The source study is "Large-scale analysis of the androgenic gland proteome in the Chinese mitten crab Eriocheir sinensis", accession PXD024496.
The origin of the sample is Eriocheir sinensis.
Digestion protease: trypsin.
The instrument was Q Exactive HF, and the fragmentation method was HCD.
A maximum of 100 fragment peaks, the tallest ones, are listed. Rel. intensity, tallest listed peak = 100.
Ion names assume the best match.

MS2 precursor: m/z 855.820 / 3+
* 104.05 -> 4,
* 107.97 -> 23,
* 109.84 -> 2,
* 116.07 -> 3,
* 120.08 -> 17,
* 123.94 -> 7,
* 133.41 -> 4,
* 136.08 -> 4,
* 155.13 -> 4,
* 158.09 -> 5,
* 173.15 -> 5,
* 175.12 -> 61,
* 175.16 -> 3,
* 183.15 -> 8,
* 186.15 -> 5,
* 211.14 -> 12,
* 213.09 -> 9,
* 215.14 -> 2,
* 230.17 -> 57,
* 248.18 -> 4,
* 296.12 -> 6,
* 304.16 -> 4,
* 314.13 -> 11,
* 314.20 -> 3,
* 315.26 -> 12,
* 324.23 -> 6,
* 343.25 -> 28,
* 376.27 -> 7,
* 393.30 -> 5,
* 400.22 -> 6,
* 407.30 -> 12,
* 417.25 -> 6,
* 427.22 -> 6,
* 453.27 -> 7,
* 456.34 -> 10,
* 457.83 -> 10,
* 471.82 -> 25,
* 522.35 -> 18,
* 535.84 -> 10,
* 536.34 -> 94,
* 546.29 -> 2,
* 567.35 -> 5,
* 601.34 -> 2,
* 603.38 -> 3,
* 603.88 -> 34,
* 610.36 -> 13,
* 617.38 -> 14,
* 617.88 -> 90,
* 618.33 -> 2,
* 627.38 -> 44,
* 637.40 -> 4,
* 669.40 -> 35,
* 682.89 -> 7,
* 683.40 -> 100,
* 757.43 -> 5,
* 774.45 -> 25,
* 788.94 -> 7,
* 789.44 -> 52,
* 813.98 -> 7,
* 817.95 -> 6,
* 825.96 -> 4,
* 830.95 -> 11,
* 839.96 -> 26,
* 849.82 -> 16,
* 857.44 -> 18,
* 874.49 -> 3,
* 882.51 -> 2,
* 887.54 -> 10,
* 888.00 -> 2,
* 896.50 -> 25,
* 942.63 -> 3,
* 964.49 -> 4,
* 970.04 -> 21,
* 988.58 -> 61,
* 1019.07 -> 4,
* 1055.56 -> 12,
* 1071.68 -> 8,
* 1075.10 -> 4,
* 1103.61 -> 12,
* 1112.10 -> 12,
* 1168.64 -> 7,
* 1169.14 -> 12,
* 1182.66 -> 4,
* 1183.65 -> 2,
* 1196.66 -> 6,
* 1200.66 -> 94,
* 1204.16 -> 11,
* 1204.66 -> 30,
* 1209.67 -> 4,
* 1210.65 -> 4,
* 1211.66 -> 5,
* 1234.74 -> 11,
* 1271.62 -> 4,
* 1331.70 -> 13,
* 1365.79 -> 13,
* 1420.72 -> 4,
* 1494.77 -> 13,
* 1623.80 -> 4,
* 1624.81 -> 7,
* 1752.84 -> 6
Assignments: 175.12 [y1 +R], 304.16 [y2 +E], 417.25 [y3 +L], 627.38 [y5 +PL], 314.20 [y5(2+)], 774.45 [y6 +F], 988.58 [y8 +TL], 1103.61 [y9 +N[Deamidated]], 1200.66 [y10 +P], 1331.70 [y11 +M], 1494.77 [y12 +Y], 1623.80 [y13 +E], 1752.84 [y14 +E], 1055.56 [y15(2+) +K[TMT6plex]], 1112.10 [y16(2+) +L], 343.25 [b1 +[TMT6plex]-I], 456.34 [b2 +L], 407.30 [b3(2+) +K[TMT6plex]], 471.82 [b4(2+) +E], 1071.68 [b5 +E], 536.34 [b5(2+)], 1234.74 [b6 +Y], 617.88 [b6(2+)], 1365.79 [b7 +M], 683.40 [b7(2+)], 789.44 [b9(2+) +PN[Deamidated]], 839.96 [b10(2+) +T], 896.50 [b11(2+) +L], 970.04 [b12(2+) +F], 1075.10 [b14(2+) +PL], 158.09 [y1-NH3], 400.22 [y3-NH3], 610.36 [y5-NH3], 757.43 [y6-NH3], 830.95 [b10-H2O(2+)], 315.26 [a1], 849.82 [prec-H2O(3+)], 183.15 [int. PL-CO], 211.14 [int. PL], 213.09 [int. PN[Deamidated]], 215.14 [int. TL], 296.12 [int. PN[Deamidated]T-H2O], 314.13 [int. PN[Deamidated]T], 324.23 [int. PLL], 427.22 [int. PN[Deamidated]TL], 453.27 [int. PLLE], 104.05 [imm M], 120.08 [imm F], 136.08 [imm Y], 230.17 [whole tag], 1624.81 [y13 isotope]
Ranked matches:
1. [TMT6plex]-ILK[TMT6plex]EEYMPN[Deamidated]TLFPLLER [firm]
Formula: C114[13C]8H195N23[15N]2O32S
Calculated monoisotopic mass: 2564.4330 Da
Explained intensity: 74%
Cleavages seen: 15 of 16
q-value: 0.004
Protein: glutathione transferase (PGDS, I6LWU2)
Location: 119-135
Order taken from the database: P13-L14